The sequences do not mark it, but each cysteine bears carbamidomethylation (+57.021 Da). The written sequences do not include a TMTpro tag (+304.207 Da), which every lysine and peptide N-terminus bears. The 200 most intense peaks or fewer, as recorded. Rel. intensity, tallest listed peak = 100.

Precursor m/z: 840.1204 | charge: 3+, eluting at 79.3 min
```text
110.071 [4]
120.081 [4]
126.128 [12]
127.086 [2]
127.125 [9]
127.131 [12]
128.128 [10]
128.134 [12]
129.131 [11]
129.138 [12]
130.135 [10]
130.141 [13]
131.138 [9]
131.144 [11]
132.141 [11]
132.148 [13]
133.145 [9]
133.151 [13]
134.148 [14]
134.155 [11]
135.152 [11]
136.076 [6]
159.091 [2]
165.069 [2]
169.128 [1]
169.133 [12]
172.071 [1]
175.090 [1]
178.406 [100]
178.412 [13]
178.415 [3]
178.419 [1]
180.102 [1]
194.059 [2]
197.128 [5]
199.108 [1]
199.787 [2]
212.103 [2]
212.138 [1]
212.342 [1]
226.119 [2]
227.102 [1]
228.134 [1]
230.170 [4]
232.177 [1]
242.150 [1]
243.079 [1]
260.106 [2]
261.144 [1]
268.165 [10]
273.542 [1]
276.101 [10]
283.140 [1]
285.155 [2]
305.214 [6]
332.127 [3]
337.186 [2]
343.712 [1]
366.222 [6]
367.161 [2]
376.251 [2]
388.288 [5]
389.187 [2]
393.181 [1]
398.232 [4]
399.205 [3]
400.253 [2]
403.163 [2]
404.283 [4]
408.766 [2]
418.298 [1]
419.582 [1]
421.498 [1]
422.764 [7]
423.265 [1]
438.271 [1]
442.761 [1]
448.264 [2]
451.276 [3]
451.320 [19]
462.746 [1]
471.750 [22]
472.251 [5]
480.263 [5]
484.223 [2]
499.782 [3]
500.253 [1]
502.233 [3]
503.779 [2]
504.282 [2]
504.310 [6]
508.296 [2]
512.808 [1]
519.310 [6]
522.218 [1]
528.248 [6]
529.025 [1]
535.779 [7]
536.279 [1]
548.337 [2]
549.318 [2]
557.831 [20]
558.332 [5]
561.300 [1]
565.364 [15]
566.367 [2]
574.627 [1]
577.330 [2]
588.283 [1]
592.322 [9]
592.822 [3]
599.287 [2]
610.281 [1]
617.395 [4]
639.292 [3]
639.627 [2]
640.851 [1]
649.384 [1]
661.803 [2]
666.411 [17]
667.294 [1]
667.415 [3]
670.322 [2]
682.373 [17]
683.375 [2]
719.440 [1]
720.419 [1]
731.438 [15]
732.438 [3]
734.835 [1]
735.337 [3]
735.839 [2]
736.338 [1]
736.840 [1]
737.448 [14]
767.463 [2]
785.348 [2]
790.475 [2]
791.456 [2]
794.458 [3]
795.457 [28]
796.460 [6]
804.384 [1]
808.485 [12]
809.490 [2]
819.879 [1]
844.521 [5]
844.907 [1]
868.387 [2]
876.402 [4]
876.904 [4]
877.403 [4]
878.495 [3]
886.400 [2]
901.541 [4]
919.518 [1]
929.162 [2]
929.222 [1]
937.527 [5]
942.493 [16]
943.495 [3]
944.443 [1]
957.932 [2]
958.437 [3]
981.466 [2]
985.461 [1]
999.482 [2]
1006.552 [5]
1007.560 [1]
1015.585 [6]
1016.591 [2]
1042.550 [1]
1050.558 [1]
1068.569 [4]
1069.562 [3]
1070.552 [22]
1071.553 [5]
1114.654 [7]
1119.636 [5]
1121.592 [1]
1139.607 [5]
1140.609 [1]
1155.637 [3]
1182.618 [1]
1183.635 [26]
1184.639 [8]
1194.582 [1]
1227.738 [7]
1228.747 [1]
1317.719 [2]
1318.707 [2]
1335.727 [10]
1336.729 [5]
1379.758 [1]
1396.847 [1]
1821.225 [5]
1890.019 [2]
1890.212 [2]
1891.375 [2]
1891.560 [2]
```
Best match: VDYLM[+15.9949]QLPVAMEAATNK, probability 99%
Mods: oxidation on M5 | Calculated mass: 2517.3468 Da | Cleavages seen: 15 of 16 | Residues whose order the peaks leave open: P8-V9
Identified fragments: {"795.457": "b(4)", "1183.635": "b(7)", "1070.552": "b(6)", "451.320": "y(1)", "666.411": "y(3)", "682.373": "b(3)", "942.493": "b(5)", "565.364": "y(2)", "737.448": "y(4)", "134.148": "reporter", "132.148": "reporter", "130.141": "reporter", "133.151": "reporter", "128.134": "reporter", "126.128": "reporter", "129.138": "reporter", "808.485": "y(5)", "127.131": "reporter", "132.141": "reporter", "131.144": "reporter", "129.131": "reporter", "135.152": "reporter", "134.155": "reporter", "268.165": "PVA internal", "130.135": "reporter", "128.128": "reporter", "1335.727": "y(10)", "127.125": "reporter", "133.145": "reporter", "131.138": "reporter", "1184.639": "b(7) isotope", "136.076": "Imm-Y", "305.214": "whole tag", "796.460": "b(4) isotope", "519.310": "b(2)", "528.248": "PVAME internal", "1119.636": "b(7)-CH4SO", "937.527": "y(6)", "1336.729": "y(10) isotope", "1006.552": "b(6)-CH4SO", "1071.553": "b(6) isotope", "1139.607": "y(8)", "404.283": "b(1)", "1068.569": "y(7)", "1155.637": "a(7)", "332.127": "AME internal", "943.495": "b(5) isotope", "878.495": "b(5)-CH4SO", "667.415": "y(3) isotope", "399.205": "PVAM internal", "809.490": "y(5) isotope", "683.375": "b(3) isotope", "1318.707": "y(10)-NH3", "790.475": "y(5)-H2O", "389.187": "LM[+15.9949]Q internal", "767.463": "a(4)", "566.367": "y(2) isotope", "599.287": "PVAMEA internal", "1317.719": "y(10)-H2O", "791.456": "y(5)-NH3", "548.337": "y(2)-NH3", "403.163": "AMEA internal", "1007.560": "b(6)-CH4SO isotope", "649.384": "y(3)-NH3", "719.440": "y(4)-H2O", "1121.592": "y(8)-H2O", "919.518": "y(6)-H2O", "720.419": "y(4)-NH3", "1379.758": "b(9)", "1050.558": "y(7)-H2O", "1042.550": "a(6)", "1140.609": "y(8) isotope", "438.271": "QLPV internal", "561.300": "y(8)-H2O++"}

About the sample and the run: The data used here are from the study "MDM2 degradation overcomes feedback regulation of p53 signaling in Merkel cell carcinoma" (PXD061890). Taxon: Homo sapiens. The protein sample was treated with trypsin for digestion. Instrument used: Orbitrap Fusion Lumos. Fragmentation used: HCD.